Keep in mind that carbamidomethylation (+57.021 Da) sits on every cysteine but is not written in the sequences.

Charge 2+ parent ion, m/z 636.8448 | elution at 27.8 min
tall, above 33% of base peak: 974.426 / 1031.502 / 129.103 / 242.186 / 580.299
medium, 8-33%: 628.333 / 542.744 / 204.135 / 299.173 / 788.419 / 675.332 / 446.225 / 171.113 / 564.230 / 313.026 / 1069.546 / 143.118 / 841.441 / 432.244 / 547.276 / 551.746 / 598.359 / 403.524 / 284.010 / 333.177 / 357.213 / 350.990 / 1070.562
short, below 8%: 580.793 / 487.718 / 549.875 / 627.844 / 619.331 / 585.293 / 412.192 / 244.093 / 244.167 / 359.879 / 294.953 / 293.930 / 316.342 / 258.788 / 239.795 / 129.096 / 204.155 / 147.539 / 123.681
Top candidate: LKDQIQDVEGK
Certainty: 99%
Modified residues: none; Elemental formula: C54H93N15O20; Calculated mass: 1271.6721 Da; Protein match: Leucine-rich repeat flightless-interacting protein 1 (LRRFIP1, Q32MZ4); Neutral mass: 1271.675 Da; Residues the ladder does not order: G10-K11
What each peak is: 129.103: y_1-H2O, 204.135: y_2, 242.186: b_2, 244.093: int DQ, 333.177: y_3, 357.213: b_3, 432.244: y_4, 547.276: y_5, 580.299: y_10²⁺, 598.359: b_5, 627.844: prec-H2O²⁺, 628.333: prec-NH3²⁺, 675.332: y_6, 788.419: y_7, 841.441: b_7, 1031.502: y_9, 1069.546: b_9

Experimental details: The sample was taken from Homo sapiens. For these spectra the fragmentation method was HCD.